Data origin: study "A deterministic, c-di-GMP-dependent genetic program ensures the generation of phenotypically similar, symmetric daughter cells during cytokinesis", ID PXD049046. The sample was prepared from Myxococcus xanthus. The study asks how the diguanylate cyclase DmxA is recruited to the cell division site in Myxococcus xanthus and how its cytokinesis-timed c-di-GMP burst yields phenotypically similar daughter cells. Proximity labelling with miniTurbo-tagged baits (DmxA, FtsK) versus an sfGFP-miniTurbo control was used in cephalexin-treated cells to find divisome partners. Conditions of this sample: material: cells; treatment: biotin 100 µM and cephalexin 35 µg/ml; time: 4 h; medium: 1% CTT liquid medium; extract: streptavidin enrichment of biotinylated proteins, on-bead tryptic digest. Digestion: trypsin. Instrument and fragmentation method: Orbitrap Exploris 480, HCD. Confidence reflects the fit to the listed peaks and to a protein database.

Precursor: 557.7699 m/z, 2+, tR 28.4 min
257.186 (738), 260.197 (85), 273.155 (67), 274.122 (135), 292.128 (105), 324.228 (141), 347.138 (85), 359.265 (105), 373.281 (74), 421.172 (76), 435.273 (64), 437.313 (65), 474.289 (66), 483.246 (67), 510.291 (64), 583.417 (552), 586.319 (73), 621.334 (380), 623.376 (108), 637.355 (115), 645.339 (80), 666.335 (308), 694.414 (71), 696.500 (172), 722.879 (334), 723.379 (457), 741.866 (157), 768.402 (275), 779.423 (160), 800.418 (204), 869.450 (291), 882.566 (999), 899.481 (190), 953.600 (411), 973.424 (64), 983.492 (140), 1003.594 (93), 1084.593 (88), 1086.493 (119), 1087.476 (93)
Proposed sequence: MNTFGELFR (very high)
Calculated mass: 1113.5277 Da | Intensity explained: 17% | Backbone bonds with an ion: 5 of 8 | Source protein: Chorismate synthase (aroC, A0AAE6KSR8) | Protein positions: 1-9 | Residues the ladder does not order: G5-E6, L7-R9
Assigned peaks:
347.138  b3
435.273  y3
483.246  y8-H2O++
621.334  y5
768.402  y6
869.450  y7
983.492  y8
Probable second peptide in the scan: LLLC(+57.02)SGKVYYDLVK (3+), giving y3 359.265, y4 474.289, y5 637.355, y6 800.418, y7 899.481